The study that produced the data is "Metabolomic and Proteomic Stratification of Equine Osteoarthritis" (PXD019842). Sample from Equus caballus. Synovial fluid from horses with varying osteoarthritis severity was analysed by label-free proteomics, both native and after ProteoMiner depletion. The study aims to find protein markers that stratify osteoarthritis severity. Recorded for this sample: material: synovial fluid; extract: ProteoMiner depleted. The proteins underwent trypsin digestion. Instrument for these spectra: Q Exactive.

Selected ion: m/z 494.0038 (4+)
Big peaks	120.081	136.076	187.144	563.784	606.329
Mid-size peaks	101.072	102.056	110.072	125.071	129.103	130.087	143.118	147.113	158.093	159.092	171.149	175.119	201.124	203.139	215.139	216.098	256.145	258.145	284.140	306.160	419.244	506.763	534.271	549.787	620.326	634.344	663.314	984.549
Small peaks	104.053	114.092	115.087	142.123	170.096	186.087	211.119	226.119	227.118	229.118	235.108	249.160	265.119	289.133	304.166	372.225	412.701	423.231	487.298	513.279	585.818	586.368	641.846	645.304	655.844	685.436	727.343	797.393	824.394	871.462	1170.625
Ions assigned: 102.056 -> immonium E | 104.053 -> immonium M | 158.093 -> y1-NH3 | 175.119 -> y1 | 211.119 -> b2-NH3 | 289.133 -> y2-NH3 | 306.160 -> y2 | 419.244 -> y3 | 506.763 -> b8^2+ | 513.279 -> b4 | 534.271 -> y4 | 563.784 -> b9^2+ | 620.326 -> b10^2+ | 645.304 -> y5-H2O | 655.844 -> b11^2+ | 663.314 -> y5
Peptide: ARVE[Carbamidomethyl]VERDNLAEDIMR, 30% / [Carbamidomethyl]-ARVEVERDNLAEDIMR, 25%
Positional isomers that this scan does not fully resolve.
Observed mass: 1971.986 Da